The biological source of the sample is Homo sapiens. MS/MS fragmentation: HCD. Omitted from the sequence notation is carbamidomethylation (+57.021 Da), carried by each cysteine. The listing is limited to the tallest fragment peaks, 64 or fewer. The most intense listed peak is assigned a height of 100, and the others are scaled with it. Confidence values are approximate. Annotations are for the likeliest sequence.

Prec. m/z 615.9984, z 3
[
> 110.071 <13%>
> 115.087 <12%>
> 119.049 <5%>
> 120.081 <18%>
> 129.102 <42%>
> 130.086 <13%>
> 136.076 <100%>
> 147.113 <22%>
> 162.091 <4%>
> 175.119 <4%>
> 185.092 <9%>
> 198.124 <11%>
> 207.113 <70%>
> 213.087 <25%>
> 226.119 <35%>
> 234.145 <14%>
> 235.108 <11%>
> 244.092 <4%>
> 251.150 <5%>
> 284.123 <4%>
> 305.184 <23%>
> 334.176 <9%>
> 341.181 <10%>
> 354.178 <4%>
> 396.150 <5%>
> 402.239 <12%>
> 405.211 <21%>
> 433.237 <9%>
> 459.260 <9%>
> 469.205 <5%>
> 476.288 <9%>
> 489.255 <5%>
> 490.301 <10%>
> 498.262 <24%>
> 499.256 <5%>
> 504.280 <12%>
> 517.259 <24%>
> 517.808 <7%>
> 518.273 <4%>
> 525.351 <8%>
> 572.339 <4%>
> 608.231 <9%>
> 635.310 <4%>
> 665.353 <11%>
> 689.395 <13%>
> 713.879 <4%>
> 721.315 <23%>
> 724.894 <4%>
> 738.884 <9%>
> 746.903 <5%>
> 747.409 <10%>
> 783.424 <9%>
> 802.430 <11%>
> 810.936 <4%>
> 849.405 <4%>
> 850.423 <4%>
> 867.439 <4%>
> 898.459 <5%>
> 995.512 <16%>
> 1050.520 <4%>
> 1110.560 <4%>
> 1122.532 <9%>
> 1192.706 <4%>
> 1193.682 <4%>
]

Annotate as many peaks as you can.
129.10 y1-H2O | 130.09 y1-NH3 | 147.11 y1 | 198.12 a2 | 226.12 b2 | 234.15 y2 | 284.12 internal PDA | 305.18 y3 | 354.18 b3 | 469.21 b4 | 499.26 y5-H2O | 517.26 y5 | 689.40 y13 2+ | 746.90 y14 2+ | 802.43 y15-NH3 2+ | 810.94 y15 2+ | 1192.71 y11

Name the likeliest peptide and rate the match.
PQQN(+0.98)GQPLRPLVPDASK (prob. 0.99)

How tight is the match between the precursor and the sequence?
The expected m/z is 615.9988, making the error -0.6 ppm.

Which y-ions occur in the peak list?
y1, y2, y3, y5, y11, y13, y14 and y15.

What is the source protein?
PDZ and LIM domain protein 7 (PDLIM7, Q9NR12), residues 129 to 145.

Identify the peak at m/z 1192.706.
mz=1192.706; ion=y11; description=the last 11 residues (PLRPLVPDASK), charge 1+